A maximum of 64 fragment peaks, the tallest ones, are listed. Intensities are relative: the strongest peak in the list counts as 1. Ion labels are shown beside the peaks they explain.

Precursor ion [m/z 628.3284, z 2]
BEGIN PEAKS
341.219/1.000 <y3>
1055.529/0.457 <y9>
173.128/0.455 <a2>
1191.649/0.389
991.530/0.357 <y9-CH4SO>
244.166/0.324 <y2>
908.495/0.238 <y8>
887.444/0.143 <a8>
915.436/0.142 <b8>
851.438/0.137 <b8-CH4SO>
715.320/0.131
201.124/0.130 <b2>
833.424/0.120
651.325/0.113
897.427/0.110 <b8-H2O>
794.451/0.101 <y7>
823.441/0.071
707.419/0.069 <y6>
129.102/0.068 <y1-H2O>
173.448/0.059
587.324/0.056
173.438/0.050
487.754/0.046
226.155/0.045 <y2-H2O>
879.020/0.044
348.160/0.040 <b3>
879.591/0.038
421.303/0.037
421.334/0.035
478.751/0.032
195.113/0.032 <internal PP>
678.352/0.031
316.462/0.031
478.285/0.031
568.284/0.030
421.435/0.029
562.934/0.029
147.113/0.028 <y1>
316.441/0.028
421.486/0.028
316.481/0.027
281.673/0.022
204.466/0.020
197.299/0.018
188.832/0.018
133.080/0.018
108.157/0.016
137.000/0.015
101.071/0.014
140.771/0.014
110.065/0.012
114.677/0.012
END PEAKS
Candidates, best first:
- TVM(ox)NSKTHPPK, probability 99%
PTMs: oxidation on M3
Cleavages seen: 7 of 10
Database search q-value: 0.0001
From protein: DNA (cytosine-5)-methyltransferase 1 (DNMT1, P26358)
Residues: 342-352
Protein's organism: Homo sapiens

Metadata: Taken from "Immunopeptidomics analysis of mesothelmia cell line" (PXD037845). Source species: Homo sapiens. Digestion: none; peptides measured without protease treatment. Source instrument: Orbitrap Fusion.